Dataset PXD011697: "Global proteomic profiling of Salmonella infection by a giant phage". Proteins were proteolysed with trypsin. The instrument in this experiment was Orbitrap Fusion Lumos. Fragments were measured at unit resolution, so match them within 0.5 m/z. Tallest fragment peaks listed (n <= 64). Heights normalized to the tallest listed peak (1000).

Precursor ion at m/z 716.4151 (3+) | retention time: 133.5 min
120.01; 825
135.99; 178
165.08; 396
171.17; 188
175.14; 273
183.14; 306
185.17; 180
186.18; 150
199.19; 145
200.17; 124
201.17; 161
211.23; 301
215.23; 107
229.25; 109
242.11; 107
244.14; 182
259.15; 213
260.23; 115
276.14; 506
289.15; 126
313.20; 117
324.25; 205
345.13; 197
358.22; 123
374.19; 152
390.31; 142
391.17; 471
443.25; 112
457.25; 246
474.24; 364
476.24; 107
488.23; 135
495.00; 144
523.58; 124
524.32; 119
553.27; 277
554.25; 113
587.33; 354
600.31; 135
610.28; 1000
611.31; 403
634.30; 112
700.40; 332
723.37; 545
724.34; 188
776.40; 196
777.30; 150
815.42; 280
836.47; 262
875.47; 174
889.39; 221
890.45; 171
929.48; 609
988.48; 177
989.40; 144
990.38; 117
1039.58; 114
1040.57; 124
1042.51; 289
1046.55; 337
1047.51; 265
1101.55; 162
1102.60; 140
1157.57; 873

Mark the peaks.
y_1 +R 175.14
y_3 +GG 289.15
y_4 +T 390.31
y_5 +Y 553.27
y_6 +G 610.28
y_7 +I 723.37
y_8 +L 836.47
y_10 +PL 1046.55
b_8 875.47
b_9 +L 988.48
b_10 +L 1101.55
b_11²⁺ +P 600.31
a_2 185.17
a_3 242.11
immonium Y 135.99
y_5+i 554.25
y_7+i 724.34
y_10+i 1047.51
b_10+i 1102.60

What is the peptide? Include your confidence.
LVGPMITYLLPLLIGYTGGR
Conf.: firm, 99%